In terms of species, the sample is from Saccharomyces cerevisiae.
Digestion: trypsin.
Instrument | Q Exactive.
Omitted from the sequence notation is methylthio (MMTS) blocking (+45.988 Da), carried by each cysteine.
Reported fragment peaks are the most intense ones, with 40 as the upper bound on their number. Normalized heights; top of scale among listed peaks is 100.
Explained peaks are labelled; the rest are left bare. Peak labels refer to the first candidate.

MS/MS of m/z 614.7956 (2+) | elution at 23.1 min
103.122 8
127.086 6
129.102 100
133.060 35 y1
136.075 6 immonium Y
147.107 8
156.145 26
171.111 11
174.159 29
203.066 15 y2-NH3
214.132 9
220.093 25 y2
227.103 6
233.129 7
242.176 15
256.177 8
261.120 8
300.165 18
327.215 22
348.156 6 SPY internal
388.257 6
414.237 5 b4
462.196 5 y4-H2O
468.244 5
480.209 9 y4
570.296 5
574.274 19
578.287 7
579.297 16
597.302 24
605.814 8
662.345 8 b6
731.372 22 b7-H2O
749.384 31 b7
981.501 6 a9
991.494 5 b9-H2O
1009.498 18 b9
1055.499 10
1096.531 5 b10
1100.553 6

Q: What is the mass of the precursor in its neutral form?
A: Neutral mass = 2 × (m/z − 1.00728) = 1227.577 Da.

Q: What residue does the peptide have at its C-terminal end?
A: Asparagine (N)

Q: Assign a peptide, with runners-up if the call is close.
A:
1. KGEVTFSPYSN (0.99)

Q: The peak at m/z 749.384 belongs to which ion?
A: m/z 749.384 is b7: the first 7 residues (KGEVTFS), charge 1+.

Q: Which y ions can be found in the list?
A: y1, y2 and y4.